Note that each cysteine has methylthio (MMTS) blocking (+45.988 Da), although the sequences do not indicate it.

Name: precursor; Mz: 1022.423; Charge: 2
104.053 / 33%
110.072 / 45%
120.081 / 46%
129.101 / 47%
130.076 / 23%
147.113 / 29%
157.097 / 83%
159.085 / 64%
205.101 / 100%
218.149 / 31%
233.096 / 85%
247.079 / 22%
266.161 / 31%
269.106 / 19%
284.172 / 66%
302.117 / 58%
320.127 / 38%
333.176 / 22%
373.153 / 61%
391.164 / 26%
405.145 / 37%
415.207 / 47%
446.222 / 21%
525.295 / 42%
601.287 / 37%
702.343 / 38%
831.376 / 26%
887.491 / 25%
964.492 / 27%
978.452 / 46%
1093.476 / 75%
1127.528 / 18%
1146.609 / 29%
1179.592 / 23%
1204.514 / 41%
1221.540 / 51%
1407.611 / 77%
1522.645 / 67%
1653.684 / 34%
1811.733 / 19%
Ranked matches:
1) TMSAMDWQDFETWMHK	99%
Modified residues: none | Theoretical neutral mass: 2042.8325 Da | Bond coverage: 14 of 15 | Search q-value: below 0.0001 | Residues the ladder does not order: T1-M2
Labelled peaks: 147.113 y1 +K; 284.172 y2 +H; 415.207 y3 +M; 601.287 y4 +W; 702.343 y5 +T; 831.376 y6 +E; 978.452 y7 +F; 1093.476 y8 +D; 1221.540 y9 +Q; 1407.611 y10 +W; 1522.645 y11 +D; 1653.684 y12 +M; 1811.733 y14 +SA; 233.096 b2 +TM; 320.127 b3 +S; 391.164 b4 +A; 129.101 y1-H2O; 266.161 y2-H2O; 1204.514 y9-NH3; 302.117 b3-H2O; 373.153 b4-H2O; 205.101 a2; 269.106 int. MH; 405.145 int. SAMD; 104.053 immonium M; 110.072 immonium H; 120.081 immonium F

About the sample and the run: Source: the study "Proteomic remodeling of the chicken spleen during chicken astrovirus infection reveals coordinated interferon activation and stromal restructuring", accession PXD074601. This one is from Gallus gallus. The sample: strain: specific-pathogen-free White Leghorn; material: spleen; time: 4 days post-infection. The digest was prepared with trypsin. MS instrument: Q Exactive.